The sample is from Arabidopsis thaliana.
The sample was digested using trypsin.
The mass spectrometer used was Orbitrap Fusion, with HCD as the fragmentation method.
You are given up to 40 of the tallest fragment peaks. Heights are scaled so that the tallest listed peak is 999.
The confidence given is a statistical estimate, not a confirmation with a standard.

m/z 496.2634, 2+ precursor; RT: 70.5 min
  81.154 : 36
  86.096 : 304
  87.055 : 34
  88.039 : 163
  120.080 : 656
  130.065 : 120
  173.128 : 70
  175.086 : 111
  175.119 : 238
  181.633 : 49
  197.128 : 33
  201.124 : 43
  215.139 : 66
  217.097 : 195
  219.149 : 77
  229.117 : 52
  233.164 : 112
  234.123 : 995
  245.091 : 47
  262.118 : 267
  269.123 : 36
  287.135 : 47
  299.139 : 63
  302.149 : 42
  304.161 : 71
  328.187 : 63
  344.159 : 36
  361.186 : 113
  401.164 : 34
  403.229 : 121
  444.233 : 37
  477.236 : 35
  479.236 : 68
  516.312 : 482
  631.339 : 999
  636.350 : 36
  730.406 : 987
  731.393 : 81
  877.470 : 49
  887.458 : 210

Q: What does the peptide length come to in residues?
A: It contains 8 residues.

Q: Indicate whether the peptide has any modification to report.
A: No, nothing to report.

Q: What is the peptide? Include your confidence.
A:
1) NFVDLVER	high

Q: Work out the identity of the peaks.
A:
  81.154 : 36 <?>
  86.096 : 304 <imm. L/I>
  87.055 : 34 <a1>
  88.039 : 163 <imm. D>
  120.080 : 656 <imm. F>
  130.065 : 120 <?>
  173.128 : 70 <?>
  175.086 : 111 <?>
  175.119 : 238 <y1>
  181.633 : 49 <?>
  197.128 : 33 <?>
  201.124 : 43 <int DL-CO>
  215.139 : 66 <?>
  217.097 : 195 <?>
  219.149 : 77 <?>
  229.117 : 52 <int DL>
  233.164 : 112 <?>
  234.123 : 995 <a2>
  245.091 : 47 <b2-NH3>
  262.118 : 267 <b2>
  269.123 : 36 <?>
  287.135 : 47 <y2-NH3>
  299.139 : 63 <?>
  302.149 : 42 <?>
  304.161 : 71 <y2>
  328.187 : 63 <int VDL>
  344.159 : 36 <b3-NH3>
  361.186 : 113 <b3>
  401.164 : 34 <?>
  403.229 : 121 <y3>
  444.233 : 37 <?>
  477.236 : 35 <?>
  479.236 : 68 <?>
  516.312 : 482 <y4>
  631.339 : 999 <y5>
  636.350 : 36 <?>
  730.406 : 987 <y6>
  731.393 : 81 <?>
  877.470 : 49 <y7>
  887.458 : 210 <?>

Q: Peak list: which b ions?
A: b2 and b3.

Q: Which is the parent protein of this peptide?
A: Peptidyl-prolyl cis-trans isomerase CYP38, chloroplastic (CYP38, Q9SSA5), residues 273 to 280; it is shared, with other genes numbering 1.